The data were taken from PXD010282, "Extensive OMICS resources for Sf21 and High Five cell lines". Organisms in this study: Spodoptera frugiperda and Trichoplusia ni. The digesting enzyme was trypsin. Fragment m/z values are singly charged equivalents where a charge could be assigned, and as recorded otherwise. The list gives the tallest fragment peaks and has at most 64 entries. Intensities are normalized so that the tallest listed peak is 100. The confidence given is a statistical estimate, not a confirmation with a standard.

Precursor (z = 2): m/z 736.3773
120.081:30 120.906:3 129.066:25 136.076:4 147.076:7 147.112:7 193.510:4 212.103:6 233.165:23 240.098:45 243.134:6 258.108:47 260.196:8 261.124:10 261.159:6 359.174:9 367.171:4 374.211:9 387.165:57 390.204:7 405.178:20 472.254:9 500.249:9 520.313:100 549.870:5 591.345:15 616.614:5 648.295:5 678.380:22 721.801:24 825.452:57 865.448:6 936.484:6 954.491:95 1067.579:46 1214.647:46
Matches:
#1 EQFIEFSAPYLK [very strong, 99%]
Elemental formula: C71H102N14O20
Calculated mass: 1470.7395 Da
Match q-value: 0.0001
Protein's organism: Trichoplusia ni
Observed mass: 1470.740 Da
Fragment assignments:
147.112: y1 +K
260.196: y2 +L
520.313: y4 +PY
591.345: y5 +A
678.380: y6 +S
825.452: y7 +F
954.491: y8 +E
1067.579: y9 +I
1214.647: y10 +F
258.108: b2 +EQ
405.178: b3 +F
936.484: y8-H2O
240.098: b2-H2O
387.165: b3-H2O
500.249: b4-H2O
233.165: internal FI-CO
243.134: internal IE
261.124: internal PY
261.159: internal FI
390.204: internal FIE
120.081: immonium F
136.076: immonium Y